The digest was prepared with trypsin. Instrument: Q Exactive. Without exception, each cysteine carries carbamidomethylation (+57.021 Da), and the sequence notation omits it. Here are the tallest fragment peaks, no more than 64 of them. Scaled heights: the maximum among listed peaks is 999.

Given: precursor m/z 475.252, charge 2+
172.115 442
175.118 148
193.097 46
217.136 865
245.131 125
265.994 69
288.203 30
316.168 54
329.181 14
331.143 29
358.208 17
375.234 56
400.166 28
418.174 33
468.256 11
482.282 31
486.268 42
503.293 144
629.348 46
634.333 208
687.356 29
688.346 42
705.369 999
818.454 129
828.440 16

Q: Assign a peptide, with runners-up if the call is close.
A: MIAMQSLR, 99%

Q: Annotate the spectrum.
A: 175.12 [y1]; 217.14 [a2]; 245.13 [b2]; 288.20 [y2]; 316.17 [b3]; 329.18 [internal QSL]; 331.14 [internal AMQ]; 358.21 [y3-NH3]; 375.23 [y3]; 418.17 [internal AMQS]; 486.27 [y4-NH3]; 503.29 [y4]; 634.33 [y5]; 687.36 [y6-H2O]; 688.35 [y6-NH3]; 705.37 [y6]; 818.45 [y7]

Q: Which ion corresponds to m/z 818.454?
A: m/z 818.454 is due to y7, that is, the last 7 residues (IAMQSLR), charge 1+.

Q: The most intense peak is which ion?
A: m/z 705.369 represents y6, namely the last 6 residues (AMQSLR), charge 1+.

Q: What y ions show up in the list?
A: y1, y2, y3, y4, y5, y6 and y7.